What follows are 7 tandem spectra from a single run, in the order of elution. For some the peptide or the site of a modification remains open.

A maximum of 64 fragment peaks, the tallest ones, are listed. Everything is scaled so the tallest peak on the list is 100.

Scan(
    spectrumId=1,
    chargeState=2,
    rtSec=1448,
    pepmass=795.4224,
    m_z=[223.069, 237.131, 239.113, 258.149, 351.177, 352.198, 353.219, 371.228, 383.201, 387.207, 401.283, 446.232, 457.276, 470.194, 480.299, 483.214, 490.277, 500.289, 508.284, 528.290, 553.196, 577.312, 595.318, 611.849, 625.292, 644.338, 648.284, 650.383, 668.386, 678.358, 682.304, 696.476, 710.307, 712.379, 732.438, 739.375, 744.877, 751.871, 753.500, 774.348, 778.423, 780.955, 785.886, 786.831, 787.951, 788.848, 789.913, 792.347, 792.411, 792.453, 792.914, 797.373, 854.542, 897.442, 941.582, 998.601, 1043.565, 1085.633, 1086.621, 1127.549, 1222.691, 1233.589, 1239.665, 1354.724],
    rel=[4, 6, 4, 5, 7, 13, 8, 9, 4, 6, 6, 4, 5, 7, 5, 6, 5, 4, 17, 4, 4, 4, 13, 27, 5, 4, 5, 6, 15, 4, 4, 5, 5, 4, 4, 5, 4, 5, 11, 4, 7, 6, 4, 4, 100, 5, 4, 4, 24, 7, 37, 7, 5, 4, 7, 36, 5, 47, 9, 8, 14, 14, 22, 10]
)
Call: VHNPVVESSIQPQR
Assignment confidence: good, 90%
PTMs: none
Error: -1.2 ppm
What each peak is: 237.131 [b2]; 351.177 [b3]; 383.201 [y3-17]; 528.290 [y4]; 644.338 [b12^2]; 1043.565 [y9]; 1239.665 [y11]

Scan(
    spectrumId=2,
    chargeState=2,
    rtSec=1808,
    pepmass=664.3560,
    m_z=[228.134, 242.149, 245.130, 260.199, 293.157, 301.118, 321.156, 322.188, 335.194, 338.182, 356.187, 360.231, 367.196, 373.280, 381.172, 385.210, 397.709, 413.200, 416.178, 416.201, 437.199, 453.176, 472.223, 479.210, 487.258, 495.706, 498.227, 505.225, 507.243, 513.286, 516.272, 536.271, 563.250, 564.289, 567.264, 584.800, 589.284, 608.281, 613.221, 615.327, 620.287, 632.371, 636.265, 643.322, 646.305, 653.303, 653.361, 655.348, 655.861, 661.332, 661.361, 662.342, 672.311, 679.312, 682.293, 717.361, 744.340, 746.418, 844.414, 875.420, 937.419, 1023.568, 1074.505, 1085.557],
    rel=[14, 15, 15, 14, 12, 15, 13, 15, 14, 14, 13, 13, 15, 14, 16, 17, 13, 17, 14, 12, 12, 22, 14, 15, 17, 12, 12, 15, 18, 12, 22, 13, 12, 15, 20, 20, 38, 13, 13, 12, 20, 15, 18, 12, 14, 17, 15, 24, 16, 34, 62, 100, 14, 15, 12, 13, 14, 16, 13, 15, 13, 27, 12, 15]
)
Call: QPVQENQMLIK
Assignment confidence: good, 90%
PTMs: none
Error: +0.7 ppm
What each peak is: 260.199 [y2]; 373.280 [y3]; 564.289 [b5-18]; 632.371 [y5]; 655.348 [p-18^2]; 679.312 [b6-17]; 746.418 [y6]; 937.419 [b8-18]; 1085.557 [y9-17]

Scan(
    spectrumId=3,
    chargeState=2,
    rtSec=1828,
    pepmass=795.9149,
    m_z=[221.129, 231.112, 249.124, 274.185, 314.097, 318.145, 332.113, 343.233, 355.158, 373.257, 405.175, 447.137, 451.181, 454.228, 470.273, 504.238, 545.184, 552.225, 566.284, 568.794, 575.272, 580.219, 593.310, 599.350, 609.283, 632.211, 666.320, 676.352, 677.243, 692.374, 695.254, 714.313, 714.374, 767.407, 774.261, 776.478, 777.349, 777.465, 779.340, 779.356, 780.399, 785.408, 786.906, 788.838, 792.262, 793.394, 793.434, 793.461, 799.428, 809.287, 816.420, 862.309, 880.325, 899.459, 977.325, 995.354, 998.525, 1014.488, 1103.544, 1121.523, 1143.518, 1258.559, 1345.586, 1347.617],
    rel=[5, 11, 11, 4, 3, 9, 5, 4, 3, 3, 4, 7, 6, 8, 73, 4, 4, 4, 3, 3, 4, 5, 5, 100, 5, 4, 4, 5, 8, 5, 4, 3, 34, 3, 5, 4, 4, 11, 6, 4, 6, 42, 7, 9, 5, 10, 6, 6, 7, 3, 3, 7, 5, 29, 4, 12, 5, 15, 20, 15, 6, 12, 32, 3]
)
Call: QLVDHVNVTDPPTR
Assignment confidence: good, 90%
PTMs: none
Error: -0.6 ppm
What each peak is: 470.273 [y4]; 593.310 [b5]; 692.374 [b6]; 767.407 [y7-18]; 785.408 [y7]; 786.906 [p-18^2]; 899.459 [y8]; 998.525 [y9]; 1103.544 [b10-18]

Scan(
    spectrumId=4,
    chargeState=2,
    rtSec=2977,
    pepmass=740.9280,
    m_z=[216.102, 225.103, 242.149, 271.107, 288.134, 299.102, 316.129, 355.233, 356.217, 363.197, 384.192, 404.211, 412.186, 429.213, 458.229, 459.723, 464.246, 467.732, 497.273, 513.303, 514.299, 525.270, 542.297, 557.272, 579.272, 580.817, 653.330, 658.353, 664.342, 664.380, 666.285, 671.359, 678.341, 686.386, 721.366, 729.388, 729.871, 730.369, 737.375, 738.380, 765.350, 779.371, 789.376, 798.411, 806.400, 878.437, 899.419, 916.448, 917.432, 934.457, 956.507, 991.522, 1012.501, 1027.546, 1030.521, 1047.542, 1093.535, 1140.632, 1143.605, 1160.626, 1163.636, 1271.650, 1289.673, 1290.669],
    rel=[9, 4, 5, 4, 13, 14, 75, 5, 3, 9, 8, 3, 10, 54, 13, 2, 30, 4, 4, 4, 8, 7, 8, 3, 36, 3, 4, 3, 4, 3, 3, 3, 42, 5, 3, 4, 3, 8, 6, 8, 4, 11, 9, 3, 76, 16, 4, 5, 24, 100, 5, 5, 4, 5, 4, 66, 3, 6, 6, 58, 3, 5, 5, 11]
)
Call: AVAVLANLATVPEGR
Assignment confidence: good, 90%
PTMs: none
Error: +0.4 ppm
What each peak is: 242.149 [b3]; 458.229 [y4]; 658.353 [y6]; 729.388 [y7]; 956.507 [y9]; 1027.546 [y10]; 1140.632 [y11]

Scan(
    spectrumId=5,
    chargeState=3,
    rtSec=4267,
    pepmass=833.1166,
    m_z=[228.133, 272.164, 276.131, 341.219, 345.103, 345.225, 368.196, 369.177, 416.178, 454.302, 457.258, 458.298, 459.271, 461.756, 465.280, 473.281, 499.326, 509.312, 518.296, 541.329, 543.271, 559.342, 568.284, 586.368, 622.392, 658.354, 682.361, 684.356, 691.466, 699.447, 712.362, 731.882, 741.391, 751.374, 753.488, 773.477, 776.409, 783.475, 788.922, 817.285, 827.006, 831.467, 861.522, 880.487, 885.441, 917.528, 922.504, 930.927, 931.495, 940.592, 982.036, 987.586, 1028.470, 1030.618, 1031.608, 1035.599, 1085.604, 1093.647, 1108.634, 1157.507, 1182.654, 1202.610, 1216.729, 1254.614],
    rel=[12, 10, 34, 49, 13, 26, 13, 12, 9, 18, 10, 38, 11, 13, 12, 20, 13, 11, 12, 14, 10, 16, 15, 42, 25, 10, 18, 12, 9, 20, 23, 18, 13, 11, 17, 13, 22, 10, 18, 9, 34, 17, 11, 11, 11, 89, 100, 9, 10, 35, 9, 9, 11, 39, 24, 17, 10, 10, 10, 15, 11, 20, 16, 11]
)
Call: KVSPGDVVEFSGIFLPIPYTGFK
Assignment confidence: tentative, 60%
What each peak is: 461.756 [y8^2]; 518.296 [y9^2]; 658.354 [b13^2]; 712.362 [y6]; 731.882 [b14^2]; 922.504 [y8]; 1035.599 [y9]; 1182.654 [y10]; 1202.610 [b12]

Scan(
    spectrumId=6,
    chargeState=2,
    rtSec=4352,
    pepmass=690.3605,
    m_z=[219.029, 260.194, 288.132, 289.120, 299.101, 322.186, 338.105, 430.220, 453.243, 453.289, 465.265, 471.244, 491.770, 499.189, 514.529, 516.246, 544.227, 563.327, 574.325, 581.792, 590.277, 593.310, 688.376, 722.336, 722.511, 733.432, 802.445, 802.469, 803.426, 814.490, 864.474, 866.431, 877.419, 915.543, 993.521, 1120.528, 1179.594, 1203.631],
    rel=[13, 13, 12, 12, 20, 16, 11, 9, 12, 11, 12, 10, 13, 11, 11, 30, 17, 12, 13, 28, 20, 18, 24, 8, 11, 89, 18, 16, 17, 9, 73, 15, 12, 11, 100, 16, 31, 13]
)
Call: SLWEMGLQLFR
Assignment confidence: firm, 99%
PTMs: none
Error: -0.2 ppm
What each peak is: 322.186 [y2]; 516.246 [b4]; 563.327 [y4]; 581.792 [y9-17^2]; 733.432 [y6]; 864.474 [y7]; 993.521 [y8]; 1179.594 [y9]

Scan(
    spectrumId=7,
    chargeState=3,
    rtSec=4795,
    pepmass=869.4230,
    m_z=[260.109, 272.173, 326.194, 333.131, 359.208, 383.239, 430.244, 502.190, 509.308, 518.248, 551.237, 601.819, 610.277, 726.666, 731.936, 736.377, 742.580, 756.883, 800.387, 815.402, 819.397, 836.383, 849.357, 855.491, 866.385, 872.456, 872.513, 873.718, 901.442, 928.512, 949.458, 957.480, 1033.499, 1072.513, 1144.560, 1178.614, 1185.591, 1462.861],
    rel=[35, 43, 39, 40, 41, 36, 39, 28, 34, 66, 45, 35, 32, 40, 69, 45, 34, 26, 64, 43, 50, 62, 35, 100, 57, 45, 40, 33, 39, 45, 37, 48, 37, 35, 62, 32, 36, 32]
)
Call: FWDMDTVQLLTAIDGDGGLQASPR
Assignment confidence: good, 90%
PTMs: none
Error: -0.4 ppm
What each peak is: 272.173 [y2]; 359.208 [y3]; 430.244 [y4]; 957.480 [y10]; 1072.513 [y11]; 1185.591 [y12]

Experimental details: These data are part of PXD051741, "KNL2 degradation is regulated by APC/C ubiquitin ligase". Sample species: Arabidopsis thaliana. The sample: extract: IgG bead affinity purification, in-gel tryptic digest. enzyme=trypsin. These spectra were measured on maXis.